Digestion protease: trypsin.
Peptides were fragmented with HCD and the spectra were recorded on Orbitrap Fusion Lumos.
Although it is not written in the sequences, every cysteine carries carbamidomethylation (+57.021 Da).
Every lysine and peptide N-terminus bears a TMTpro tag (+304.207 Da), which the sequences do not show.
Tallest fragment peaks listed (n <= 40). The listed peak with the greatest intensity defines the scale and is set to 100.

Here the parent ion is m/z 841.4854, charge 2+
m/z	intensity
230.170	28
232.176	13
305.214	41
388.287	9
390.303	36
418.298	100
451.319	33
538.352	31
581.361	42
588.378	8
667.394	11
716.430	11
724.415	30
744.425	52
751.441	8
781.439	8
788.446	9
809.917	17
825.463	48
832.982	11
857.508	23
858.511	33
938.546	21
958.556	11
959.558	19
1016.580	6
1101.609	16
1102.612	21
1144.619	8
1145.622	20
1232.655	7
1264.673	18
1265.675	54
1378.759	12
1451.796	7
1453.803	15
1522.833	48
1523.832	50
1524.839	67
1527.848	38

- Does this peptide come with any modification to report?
  No reportable modification.

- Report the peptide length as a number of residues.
  It has 9 residues.

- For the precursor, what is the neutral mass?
  Neutral mass = 2 × (m/z − 1.00728) = 1680.956 Da.

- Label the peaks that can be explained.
  y1 +K at 451.319, y2 +S at 538.352, y3 +E at 667.394, y4 +G at 724.415, y5 +T at 825.463, y6 +I at 938.546, y7 +Y at 1101.609, y8 +Y at 1264.673, b1 +I at 418.298, b2 +Y at 581.361, b3 +Y at 744.425, b4 +I at 857.508, b5 +T at 958.556, b7 +GE at 1144.619, a1 at 390.303, a3 at 716.430, whole tag at 305.214, y7 isotope at 1102.612

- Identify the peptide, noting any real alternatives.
  - IYYITGESK - 0.99

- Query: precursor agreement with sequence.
  The calculated m/z equals 841.4865; accordingly, the error equals -1.3 ppm.

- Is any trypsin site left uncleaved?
  No.

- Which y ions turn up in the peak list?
  y1, y2, y3, y4, y5, y6, y7 and y8.